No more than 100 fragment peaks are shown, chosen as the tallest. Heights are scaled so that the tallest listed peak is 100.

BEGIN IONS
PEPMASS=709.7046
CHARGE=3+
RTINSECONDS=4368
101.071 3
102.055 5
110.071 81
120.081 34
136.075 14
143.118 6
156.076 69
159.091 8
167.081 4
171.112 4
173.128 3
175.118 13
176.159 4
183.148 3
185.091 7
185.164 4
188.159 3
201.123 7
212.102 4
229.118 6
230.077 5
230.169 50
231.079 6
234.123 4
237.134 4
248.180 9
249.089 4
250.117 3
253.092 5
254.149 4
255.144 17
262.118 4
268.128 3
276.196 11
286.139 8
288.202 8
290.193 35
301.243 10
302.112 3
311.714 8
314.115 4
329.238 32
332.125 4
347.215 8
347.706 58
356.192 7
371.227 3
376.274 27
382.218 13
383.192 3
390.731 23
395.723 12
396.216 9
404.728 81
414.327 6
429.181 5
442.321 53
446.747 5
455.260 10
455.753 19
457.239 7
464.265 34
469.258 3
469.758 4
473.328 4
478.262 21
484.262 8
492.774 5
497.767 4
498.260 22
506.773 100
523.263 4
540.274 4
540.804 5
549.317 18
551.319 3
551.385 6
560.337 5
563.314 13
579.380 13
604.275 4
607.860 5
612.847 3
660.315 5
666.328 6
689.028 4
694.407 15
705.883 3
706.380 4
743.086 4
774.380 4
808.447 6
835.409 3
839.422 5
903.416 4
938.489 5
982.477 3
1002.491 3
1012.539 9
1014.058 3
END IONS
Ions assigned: 156.076 (y1 +H) | 255.144 (y2 +V) | 356.192 (y3 +T) | 457.239 (y4 +T) | 604.275 (y5 +M(ox)) | 774.380 (y7 +GL) | 903.416 (y8 +E) | 1002.491 (y9 +V) | 329.238 (b1 +(tmt)-V) | 442.321 (b2 +I) | 579.380 (b3 +H) | 290.193 (b3++) | 694.407 (b4 +D) | 347.706 (b4++) | 808.447 (b5 +N) | 404.728 (b5++) | 478.262 (b6++ +F) | 1012.539 (b7 +G) | 506.773 (b7++) | 563.314 (b8++ +I) | 612.847 (b9++ +V) | 705.883 (b11++ +EG) | 237.134 (y2-H2O) | 540.274 (y5-CH4SO) | 839.422 (y8-CH4SO) | 395.723 (b5-H2O++) | 396.216 (b5-NH3++) | 938.489 (b6-NH3) | 469.258 (b6-H2O++) | 497.767 (b7-H2O++) | 498.260 (b7-NH3++) | 301.243 (a1) | 414.327 (a2) | 551.385 (a3) | 143.118 (internal-GI-CO) | 171.112 (internal-GI) | 173.128 (internal-TV-CO) | 201.123 (internal-TV) | 229.118 (internal-VE) | 230.077 (internal-DN) | 231.079 (internal-M(ox)T-H2O) | 234.123 (internal-NF-CO) | 249.089 (internal-M(ox)T) | 253.092 (internal-HD) | 262.118 (internal-NF) | 268.128 (internal-VEG-H2O) | 286.139 (internal-VEG) | 102.055 (imm(E)) | 110.071 (imm(H)) | 120.081 (imm(F)) | 230.169 (intact tag) | 706.380 (b11++ isotope)
Proposed peptide: (tmt)-VIHDNFGIVEGLM(ox)TTVH, 99%
Mods: a TMT 6/10/11-plex tag on the N-terminus and oxidation on M13 | Molecular formula: C92[13C]4H152N23[15N]O28S | Calculated mass: 2126.1033 Da | Precursor mass error: -5.3 ppm | Intensity explained: 71% | Backbone bonds with an ion: 16 of 16 | Precursor neutral mass: 2126.092 Da | Termini: one end was not made by the enzyme | Residues the ladder does not order: none

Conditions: The biological material was derived from Mus musculus. Recorded for this sample: material: CD4+ T cell blasts; extract: streptavidin affinity purification; mixed: p110δ-AviTag vs control pull-down, unstimulated vs TCR-stimulated. Protease for the digest: trypsin. The mass spectrometer used was Q Exactive Plus, with HCD as the fragmentation method.